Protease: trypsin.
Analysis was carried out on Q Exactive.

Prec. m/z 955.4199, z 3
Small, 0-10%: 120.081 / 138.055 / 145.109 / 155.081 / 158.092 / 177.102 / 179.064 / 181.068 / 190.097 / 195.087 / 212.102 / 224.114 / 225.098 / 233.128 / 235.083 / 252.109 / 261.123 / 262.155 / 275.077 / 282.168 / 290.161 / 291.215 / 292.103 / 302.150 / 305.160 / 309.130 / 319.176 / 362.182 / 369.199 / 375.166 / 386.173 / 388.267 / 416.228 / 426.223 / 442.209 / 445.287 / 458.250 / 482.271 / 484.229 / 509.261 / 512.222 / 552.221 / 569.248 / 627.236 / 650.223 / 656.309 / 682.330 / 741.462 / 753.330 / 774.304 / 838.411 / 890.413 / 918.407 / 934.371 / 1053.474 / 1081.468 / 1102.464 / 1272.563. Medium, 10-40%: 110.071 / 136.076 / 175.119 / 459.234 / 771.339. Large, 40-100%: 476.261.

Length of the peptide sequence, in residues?
Peptide length = 23 residues.

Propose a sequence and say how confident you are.
(itraq4)-HSGTEDFYPYNHGISYTC(cam)DPGFR
Assignment confidence: 0.99

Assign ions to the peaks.
175.12,y(1)
476.26,y(4)
1102.46,y(9)
1272.56,y(11)
282.17,b(1)
369.20,b(2)
426.22,b(3)
656.31,b(5)
771.34,b(6)
386.17,b(6)^2
918.41,b(7)
1081.47,b(8)
158.09,y(1)-NH3
305.16,y(2)-NH3
362.18,y(3)-NH3
458.25,y(4)-H2O
459.23,y(4)-NH3
509.26,b(4)-H2O
753.33,b(6)-H2O
890.41,a(7)
1053.47,a(8)
155.08,internal PG
195.09,internal HG
224.11,internal NH-CO
233.13,internal YP-CO
252.11,internal NH
261.12,internal YP
302.15,internal PGF
309.13,internal NHG
375.17,internal PYN
512.22,internal PYNH
569.25,internal PYNHG
682.33,internal PYNHGI
110.07,imm. H
120.08,imm. F
136.08,imm. Y
145.11,tag ion

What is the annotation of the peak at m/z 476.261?
The signal at m/z 476.261 is annotated y(4): the last 4 residues (PGFR), charge 1+.

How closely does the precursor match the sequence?
Compared with the calculated m/z (955.4212), the error amounts to -1.4 ppm.